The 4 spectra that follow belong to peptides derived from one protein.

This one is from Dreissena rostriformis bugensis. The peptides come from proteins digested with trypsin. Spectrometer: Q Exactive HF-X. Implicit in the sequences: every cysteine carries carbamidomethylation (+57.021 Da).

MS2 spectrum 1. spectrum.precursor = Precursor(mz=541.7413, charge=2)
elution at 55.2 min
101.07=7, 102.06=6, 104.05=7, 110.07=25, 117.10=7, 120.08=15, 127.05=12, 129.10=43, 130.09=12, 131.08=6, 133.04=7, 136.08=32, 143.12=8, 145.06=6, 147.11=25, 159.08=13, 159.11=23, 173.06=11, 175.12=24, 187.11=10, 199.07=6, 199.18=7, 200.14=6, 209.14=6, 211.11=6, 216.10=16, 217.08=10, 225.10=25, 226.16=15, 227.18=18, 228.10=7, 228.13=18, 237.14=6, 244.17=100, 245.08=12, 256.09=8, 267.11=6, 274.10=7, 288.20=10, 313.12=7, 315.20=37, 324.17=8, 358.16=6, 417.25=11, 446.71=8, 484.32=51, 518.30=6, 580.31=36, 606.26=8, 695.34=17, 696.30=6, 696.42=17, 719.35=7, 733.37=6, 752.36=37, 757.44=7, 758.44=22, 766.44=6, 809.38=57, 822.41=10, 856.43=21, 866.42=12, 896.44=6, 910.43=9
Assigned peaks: 102.06 [imm. E], 136.08 [imm. Y], 145.06 [a2], 173.06 [b2], 216.10 [internal-TGG], 256.09 [b3-H2O], 274.10 [b3], 288.20 [y2], 313.12 [b4-H2O], 417.25 [y3], 446.71 [y8-H2O²⁺], 580.31 [y4], 695.34 [y5], 752.36 [y6], 809.38 [y7], 910.43 [y8]
Proposed sequence: GDTGGDYERL (high)

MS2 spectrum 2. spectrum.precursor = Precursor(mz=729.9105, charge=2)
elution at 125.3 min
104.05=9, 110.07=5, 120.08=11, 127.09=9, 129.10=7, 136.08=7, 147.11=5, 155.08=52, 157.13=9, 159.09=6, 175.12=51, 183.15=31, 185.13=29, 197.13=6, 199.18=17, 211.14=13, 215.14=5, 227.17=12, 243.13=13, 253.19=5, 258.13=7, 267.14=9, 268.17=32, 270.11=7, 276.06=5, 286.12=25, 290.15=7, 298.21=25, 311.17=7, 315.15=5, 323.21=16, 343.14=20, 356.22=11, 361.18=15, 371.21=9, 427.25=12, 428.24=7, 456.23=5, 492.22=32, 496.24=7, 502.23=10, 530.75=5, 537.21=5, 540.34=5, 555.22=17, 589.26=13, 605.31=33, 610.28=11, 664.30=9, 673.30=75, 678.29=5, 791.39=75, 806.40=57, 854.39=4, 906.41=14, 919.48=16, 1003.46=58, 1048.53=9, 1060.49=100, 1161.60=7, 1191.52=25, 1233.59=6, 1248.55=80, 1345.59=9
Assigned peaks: 129.10 [y1-H2O], 136.08 [imm. Y], 147.11 [y1], 157.13 [a2], 185.13 [b2], 298.21 [b3], 496.24 [y4], 540.34 [b5], 610.28 [y5], 806.40 [y7], 919.48 [y8], 1048.53 [y9], 1161.60 [y10]
Proposed sequence: LALLEIPVNYDAK (high)

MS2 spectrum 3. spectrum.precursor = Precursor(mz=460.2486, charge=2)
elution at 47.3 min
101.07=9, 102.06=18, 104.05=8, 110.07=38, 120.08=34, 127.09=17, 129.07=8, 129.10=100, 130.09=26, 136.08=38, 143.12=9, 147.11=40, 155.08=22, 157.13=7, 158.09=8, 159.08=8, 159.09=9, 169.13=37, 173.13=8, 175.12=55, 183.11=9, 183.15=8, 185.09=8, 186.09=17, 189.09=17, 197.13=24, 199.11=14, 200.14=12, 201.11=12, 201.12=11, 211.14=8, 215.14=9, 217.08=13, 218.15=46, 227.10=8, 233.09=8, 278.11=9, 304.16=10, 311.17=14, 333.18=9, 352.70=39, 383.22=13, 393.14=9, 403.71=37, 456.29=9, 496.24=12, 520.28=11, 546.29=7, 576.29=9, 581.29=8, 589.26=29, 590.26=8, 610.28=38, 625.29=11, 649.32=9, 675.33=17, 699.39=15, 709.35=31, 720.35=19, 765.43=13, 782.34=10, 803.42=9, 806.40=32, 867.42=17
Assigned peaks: 129.10 [y1-H2O], 130.09 [y1-NH3], 136.08 [imm. Y], 147.11 [y1], 183.15 [a2], 200.14 [y2-H2O], 201.12 [y2-NH3], 211.14 [b2], 218.15 [y2], 311.17 [internal-PVN], 333.18 [y3], 393.14 [internal-NYD], 403.71 [y7²⁺], 496.24 [y4], 589.26 [internal-PVNYD], 610.28 [y5], 709.35 [y6], 806.40 [y7]
Proposed sequence: IPVNYDAK (high)

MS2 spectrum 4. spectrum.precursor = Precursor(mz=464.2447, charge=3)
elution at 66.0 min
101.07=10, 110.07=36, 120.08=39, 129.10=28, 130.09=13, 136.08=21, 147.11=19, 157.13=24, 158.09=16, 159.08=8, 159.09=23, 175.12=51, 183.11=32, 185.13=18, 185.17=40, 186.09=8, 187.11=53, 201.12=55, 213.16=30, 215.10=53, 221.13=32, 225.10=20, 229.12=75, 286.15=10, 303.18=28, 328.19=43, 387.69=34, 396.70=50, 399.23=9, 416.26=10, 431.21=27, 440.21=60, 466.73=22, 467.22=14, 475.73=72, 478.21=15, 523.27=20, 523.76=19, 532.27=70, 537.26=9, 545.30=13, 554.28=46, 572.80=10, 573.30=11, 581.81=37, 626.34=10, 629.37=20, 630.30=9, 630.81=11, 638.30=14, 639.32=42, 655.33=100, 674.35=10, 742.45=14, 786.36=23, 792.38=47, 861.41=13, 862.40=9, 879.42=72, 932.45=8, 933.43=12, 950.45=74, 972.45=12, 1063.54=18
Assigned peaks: 101.07 [imm. Q], 110.07 [imm. H], 157.13 [internal-LA-CO], 158.09 [y1-NH3], 159.08 [internal-AS], 175.12 [y1], 185.13 [internal-LA], 185.17 [internal-VL-CO], 187.11 [internal-DV-CO], 201.12 [a2], 213.16 [internal-VL], 215.10 [internal-DV], 225.10 [internal-SH], 229.12 [b2], 286.15 [y2-NH3], 303.18 [y2], 328.19 [b3], 387.69 [y6-H2O²⁺], 396.70 [y6²⁺], 399.23 [internal-DVLA], 431.21 [y7-H2O²⁺], 440.21 [y7²⁺], 466.73 [y8-H2O²⁺], 467.22 [y8-NH3²⁺], 475.73 [y8²⁺], 523.27 [y9-H2O²⁺], 523.76 [y9-NH3²⁺], 532.27 [y9²⁺], 537.26 [y4-NH3], 554.28 [y4], 572.80 [y10-H2O²⁺], 573.30 [y10-H2O²⁺ 13C], 581.81 [y10²⁺], 630.81 [y11-NH3²⁺], 638.30 [y5-NH3], 639.32 [y11²⁺], 655.33 [y5], 792.38 [y6], 861.41 [y7-H2O], 879.42 [y7], 932.45 [y8-H2O], 933.43 [y8-NH3], 950.45 [y8], 1063.54 [y9]
Proposed sequence: IDVLASHTNHQR (high)

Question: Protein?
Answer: Annexin (DPMN_055249, A0A9D4HQH4, Dreissena polymorpha).

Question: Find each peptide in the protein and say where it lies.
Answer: IDVLASHTNHQR (39-50), LALLEIPVNYDAK (82-94), IPVNYDAK (87-94), GDTGGDYERL (302-311).

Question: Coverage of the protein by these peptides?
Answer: Residue count: 35 covered of 319 total (11%).